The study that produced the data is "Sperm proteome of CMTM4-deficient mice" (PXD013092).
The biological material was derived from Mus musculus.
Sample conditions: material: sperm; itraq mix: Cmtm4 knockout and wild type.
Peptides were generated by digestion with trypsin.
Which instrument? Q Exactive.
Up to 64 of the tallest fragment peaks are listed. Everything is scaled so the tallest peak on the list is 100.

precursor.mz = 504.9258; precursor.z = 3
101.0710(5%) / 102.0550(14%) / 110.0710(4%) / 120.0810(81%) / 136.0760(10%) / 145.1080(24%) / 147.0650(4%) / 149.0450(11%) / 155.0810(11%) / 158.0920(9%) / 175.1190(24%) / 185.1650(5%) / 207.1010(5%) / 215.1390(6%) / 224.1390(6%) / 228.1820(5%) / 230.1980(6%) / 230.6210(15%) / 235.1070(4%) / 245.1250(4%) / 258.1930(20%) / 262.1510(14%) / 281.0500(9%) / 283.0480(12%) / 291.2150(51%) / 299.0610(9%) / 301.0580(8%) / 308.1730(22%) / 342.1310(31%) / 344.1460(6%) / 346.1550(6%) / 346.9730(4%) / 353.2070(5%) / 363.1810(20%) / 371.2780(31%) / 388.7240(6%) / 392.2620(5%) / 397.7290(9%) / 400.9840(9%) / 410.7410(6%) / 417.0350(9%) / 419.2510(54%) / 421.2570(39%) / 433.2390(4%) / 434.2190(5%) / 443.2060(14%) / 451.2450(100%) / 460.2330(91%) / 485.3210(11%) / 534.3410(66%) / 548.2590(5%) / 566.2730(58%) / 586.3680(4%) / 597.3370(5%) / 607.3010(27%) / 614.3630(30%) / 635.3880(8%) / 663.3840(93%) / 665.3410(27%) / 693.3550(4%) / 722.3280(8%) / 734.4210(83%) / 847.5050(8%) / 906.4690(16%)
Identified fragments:
immonium Q: 101.0710
immonium E: 102.0550
immonium F: 120.0810
immonium Y: 136.0760
whole tag: 145.1080
internal PG: 155.0810
y1-NH3: 158.0920
y1: 175.1190
y4++: 230.6210
b1: 308.1730
y3-NH3: 346.1550
y3: 363.1810
b2: 421.2570
y4-NH3: 443.2060
y4: 460.2330
b3: 534.3410
y5: 607.3010
a4: 635.3880
b4: 663.3840
y6: 722.3280
b6: 906.4690
Matches:
  (itraq4)-YLLEQDFPGMR	99%
Modified residues: an iTRAQ 4-plex tag on the N-terminus
Formula: C66[13C]3H105N16[15N]O19S
Monoisotopic mass: 1511.7564 Da
Intensity explained: 46%
Bonds covered: 9 of 10
Stretches of unproven order: G9-M10